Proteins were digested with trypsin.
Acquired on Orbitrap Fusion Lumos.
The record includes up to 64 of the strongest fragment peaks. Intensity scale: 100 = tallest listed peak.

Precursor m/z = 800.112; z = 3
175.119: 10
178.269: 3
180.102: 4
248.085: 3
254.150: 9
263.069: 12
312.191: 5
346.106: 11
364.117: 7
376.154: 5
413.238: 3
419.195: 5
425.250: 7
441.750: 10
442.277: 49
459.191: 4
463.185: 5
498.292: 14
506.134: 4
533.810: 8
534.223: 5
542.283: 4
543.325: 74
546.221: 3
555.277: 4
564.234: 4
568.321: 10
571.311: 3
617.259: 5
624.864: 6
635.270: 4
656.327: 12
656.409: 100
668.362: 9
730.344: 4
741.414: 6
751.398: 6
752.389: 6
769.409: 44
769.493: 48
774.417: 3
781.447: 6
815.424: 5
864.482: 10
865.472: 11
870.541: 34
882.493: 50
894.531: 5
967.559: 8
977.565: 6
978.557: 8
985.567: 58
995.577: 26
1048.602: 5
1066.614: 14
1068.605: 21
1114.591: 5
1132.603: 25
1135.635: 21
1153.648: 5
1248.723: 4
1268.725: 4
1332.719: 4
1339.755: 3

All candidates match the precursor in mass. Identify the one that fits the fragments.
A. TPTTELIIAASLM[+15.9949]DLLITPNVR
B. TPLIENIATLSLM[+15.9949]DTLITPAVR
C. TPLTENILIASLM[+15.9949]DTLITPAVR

C, which is TPLTENILIASLM[+15.9949]DTLITPAVR. Tally of matched b and y ions: 1 for A, 14 for B and 18 for C.

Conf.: 99%
Assignments:
* 175.119 = y1
* 442.277 = y4
* 543.325 = y5
* 656.409 = y6
* 769.493 = y7
* 870.541 = y8
* 985.567 = y9
* 1132.603 = y10
* 1332.719 = y12
* 312.191 = b3
* 413.238 = b4
* 542.283 = b5
* 656.327 = b6
* 769.409 = b7
* 882.493 = b8
* 995.577 = b9
* 1066.614 = b10
* 1153.648 = b11
* 425.250 = y4-NH3
* 967.559 = y9-H2O
* 1068.605 = y10-CH4SO
* 1114.591 = y10-H2O
* 1268.725 = y12-CH4SO
* 1339.755 = y13-CH4SO
* 751.398 = b7-H2O
* 752.389 = b7-NH3
* 864.482 = b8-H2O
* 865.472 = b8-NH3
* 977.565 = b9-H2O
* 978.557 = b9-NH3
* 1048.602 = b10-H2O
* 1135.635 = b11-H2O
* 1248.723 = b12-H2O
* 741.414 = a7
* 263.069 = int M[+15.9949]D
* 346.106 = int M[+15.9949]DT-H2O
* 364.117 = int M[+15.9949]DT
* 376.154 = int LM[+15.9949]D
* 419.195 = int ASLM[+15.9949]
* 463.185 = int SLM[+15.9949]D
* 555.277 = int PLTEN
* 668.362 = int PLTENI